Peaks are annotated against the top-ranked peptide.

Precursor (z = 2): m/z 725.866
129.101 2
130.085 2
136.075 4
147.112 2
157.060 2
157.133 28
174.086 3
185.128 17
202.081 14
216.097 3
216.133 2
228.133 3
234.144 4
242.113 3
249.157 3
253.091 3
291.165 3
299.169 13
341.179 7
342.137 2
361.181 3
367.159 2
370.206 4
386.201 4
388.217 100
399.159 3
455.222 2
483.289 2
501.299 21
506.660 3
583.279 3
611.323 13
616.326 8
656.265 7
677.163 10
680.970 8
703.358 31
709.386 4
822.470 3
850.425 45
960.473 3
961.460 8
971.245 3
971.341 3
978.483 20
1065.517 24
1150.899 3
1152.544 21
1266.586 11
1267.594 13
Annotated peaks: 147.112 y1 +K; 234.144 y2 +S; 291.165 y3 +G; 388.217 y4 +P; 501.299 y5 +L; 616.326 y6 +D; 703.358 y7 +S; 850.425 y8 +F; 978.483 y9 +Q; 1065.517 y10 +S; 1152.544 y11 +S; 1266.586 y12 +N; 185.128 b2 +AL; 299.169 b3 +N; 386.201 b4 +S; 129.101 y1-H2O; 130.085 y1-NH3; 216.133 y2-H2O; 370.206 y4-H2O; 483.289 y5-H2O; 960.473 y9-H2O; 961.460 y9-NH3; 455.222 b5-H2O; 583.279 b6-H2O; 157.133 a2; 174.086 NS-CO internal; 202.081 NS internal; 216.097 SQ internal; 228.133 LN internal; 242.113 PGS internal; 1267.594 y12 isotope
Possible identities:
1. ALNSSQFSDLPGSK 0.99
Modified residues: none
Intensity explained: 83%
Source protein: Uncharacterized protein (SS50377_17736, V6LEN3)
Species: Spironucleus salmonicida
Order not shown by the fragments: A1-L2

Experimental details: Derived from Spironucleus salmonicida. The study looks at the endocytic system of Giardia lamblia and related metamonads, including clathrin heavy chain (CHC) and light chain across lineages. For Spironucleus salmonicida, HA-tagged CHC interactors were identified by native (non-cross-linked) co-immunoprecipitation, with co-IPs from non-transgenic wild-type parasites as controls. Sample conditions: extract: native anti-HA co-immunoprecipitation eluate. Proteolysis: trypsin. The peptides were measured on Orbitrap Fusion Lumos.